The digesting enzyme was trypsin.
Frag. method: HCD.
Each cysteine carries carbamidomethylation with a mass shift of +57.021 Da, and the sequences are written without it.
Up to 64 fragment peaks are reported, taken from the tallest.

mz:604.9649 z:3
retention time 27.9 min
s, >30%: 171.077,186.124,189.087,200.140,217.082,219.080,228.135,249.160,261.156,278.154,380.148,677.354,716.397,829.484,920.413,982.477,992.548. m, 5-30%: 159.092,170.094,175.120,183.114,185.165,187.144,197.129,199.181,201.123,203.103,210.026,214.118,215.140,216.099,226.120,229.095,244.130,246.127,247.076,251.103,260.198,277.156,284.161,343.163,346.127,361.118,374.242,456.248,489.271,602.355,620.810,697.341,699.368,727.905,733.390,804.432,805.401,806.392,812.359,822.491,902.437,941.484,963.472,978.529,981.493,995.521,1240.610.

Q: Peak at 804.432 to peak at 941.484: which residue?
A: The separation is 137.052, consistent with histidine (H) at residue mass 137.059.

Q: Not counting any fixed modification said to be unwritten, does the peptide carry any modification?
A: No, nothing to report.

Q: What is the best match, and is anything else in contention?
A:
1) DMNVINNAHANVEIMK, 99%

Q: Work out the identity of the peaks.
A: 278.154 y2; 733.390 y6; 804.432 y7; 941.484 y8; 1240.610 y11; 620.810 y11 2+; 677.354 y12 2+; 247.076 b2; 361.118 b3; 219.080 a2

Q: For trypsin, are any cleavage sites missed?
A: No, none.

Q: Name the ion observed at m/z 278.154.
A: Assignment for m/z 278.154: y2, i.e. the last 2 residues (MK), charge 1+.

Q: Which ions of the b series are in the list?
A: b2 and b3.